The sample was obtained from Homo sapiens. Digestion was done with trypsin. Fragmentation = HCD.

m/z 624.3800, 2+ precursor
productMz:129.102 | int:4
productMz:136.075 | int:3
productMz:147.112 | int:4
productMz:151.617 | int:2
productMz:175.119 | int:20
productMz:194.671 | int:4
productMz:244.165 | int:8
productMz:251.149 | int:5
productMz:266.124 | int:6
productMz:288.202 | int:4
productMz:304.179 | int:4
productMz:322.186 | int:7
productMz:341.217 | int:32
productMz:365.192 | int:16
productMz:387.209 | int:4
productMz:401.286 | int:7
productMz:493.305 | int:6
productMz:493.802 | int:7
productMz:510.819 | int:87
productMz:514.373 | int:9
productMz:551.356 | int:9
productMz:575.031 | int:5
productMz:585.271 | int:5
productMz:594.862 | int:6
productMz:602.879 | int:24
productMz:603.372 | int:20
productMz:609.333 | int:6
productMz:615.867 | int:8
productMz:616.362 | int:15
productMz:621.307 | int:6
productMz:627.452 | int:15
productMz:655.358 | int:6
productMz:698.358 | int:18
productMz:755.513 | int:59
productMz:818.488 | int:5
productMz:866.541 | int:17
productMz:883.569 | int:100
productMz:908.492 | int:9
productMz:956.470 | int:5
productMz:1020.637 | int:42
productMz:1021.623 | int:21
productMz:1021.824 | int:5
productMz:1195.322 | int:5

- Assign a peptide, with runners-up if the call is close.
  {"(carb)-AIHQQILLLR": 0.99}

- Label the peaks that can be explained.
  883.569 y7
510.819 y8^2
755.513 y6
1020.637 y8
175.119 y1
866.541 y7-NH3
365.192 b3
627.452 y5
514.373 y4
615.867 parent-NH3^2
401.286 y3
266.124 internal-HQ
621.307 b5
251.149 internal-IH
288.202 y2

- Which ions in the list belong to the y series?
  y1, y2, y3, y4, y5, y6, y7 and y8.

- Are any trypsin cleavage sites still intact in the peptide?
  Zero.

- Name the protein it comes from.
  TBC1 domain family member 4 (TBC1D4, O60343), residues 846 to 855.